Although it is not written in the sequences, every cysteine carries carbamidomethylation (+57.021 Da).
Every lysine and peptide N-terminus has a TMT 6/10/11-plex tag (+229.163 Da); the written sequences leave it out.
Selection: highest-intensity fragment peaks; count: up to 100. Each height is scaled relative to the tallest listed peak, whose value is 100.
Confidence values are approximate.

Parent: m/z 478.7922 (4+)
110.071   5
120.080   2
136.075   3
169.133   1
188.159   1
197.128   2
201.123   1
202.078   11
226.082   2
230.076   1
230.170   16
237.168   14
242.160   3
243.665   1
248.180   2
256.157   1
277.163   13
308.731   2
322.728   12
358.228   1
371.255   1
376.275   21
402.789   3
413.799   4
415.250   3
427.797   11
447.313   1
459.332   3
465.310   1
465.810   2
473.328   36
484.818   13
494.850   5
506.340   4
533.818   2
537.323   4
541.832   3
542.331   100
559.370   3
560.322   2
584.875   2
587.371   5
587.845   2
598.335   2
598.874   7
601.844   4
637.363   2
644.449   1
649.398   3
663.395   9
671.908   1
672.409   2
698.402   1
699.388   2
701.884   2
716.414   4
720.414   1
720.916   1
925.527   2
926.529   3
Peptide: GKPINDIENPK (prob. 0.99)
Molecular formula: C77[13C]12H149N18[15N]3O24; Calculated mass: 1911.1398 Da; Precursor error: -0.1 ppm; Cleavages seen: 9 of 10; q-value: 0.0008; Observed mass: 1911.140 Da; Order not fixed by the main ion series: G1-K2
Interpreted peaks:
ion	m/z
internal ND	230.076
intact tag	230.170
y2++	237.168
b2++	322.728
b3++	371.255
y1	376.275
y5++	415.250
b4++	427.797
y2	473.328
b5++	484.818
b6-NH3++	533.818
b6++	542.331
y3	587.371
b7++	598.874
b2	644.449
b8++	663.395
y4-H2O	698.402
y4-NH3	699.388
y4	716.414
b9++	720.414
b9++ 13C	720.916

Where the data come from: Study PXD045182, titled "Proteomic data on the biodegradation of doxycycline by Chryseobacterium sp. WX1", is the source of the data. The sample comes from Chryseobacterium sp. P567. The proteins had been digested by trypsin. Precursors were fragmented using HCD; instrument: Orbitrap Exploris 480.